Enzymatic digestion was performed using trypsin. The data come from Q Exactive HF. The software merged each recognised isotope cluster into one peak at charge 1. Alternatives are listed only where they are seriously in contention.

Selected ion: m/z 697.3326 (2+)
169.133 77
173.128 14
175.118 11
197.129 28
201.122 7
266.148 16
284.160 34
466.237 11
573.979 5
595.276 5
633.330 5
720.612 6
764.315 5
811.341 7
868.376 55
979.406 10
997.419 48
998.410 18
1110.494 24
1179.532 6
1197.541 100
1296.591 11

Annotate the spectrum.
175.12,y1
466.24,y3
595.28,y4
868.38,y7
997.42,y8
1110.49,y9
1197.54,y10
1296.59,y11
197.13,b2
284.16,b3
979.41,y8-18
1179.53,y10-18
266.15,b3-18
169.13,a2
173.13,internal SI-28
201.12,internal SI

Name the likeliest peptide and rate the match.
PVSIEGSEEYQR
Posterior probability: 99%

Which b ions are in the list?
b2 and b3.

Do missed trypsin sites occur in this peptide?
No.

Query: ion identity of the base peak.
The m/z 1197.541 peak is y10, meaning the last 10 residues (SIEGSEEYQR), charge 1+.

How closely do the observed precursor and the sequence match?
The error is -1.1 ppm relative to the theoretical m/z of 697.3333.